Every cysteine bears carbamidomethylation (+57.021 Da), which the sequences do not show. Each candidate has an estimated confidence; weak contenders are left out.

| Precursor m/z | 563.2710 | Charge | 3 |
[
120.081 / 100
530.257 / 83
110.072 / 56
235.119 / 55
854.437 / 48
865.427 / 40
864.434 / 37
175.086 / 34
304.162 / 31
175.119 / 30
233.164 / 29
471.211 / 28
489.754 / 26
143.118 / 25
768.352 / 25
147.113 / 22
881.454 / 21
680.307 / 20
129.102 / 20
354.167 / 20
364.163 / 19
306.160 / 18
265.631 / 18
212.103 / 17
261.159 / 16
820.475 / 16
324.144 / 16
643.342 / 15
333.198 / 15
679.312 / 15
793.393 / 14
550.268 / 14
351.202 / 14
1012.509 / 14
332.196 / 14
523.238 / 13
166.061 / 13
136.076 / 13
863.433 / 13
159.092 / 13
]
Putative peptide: FWHPHEPNLPEER
Probability: 0.99
PTMs: none; Chemical formula: C78H106N22O21; Explained intensity: 53%; Bonds covered: 6 of 12; Measured neutral mass: 1686.791 Da; Stretches of unproven order: F1-H3, P4-E6, P7-N8, P10-E11
Peak assignments: y1 at 175.119, y2 at 304.162, y4 at 530.257, y4^2+ at 265.631, y5 at 643.342, y7 at 854.437, b3 at 471.211, b8^2+ at 523.238, a2 at 306.160, internal PN at 212.103, internal HP at 235.119, internal WH at 324.144, internal PHE at 364.163, immonium H at 110.072, immonium F at 120.081, immonium W at 159.092

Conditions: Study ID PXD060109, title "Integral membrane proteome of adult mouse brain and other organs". Organism(s): Mus musculus. The sample: genotype: wild type; material: spleen; extract: integral membrane fraction (carbonate-extracted); time: adult. Digest: trypsin.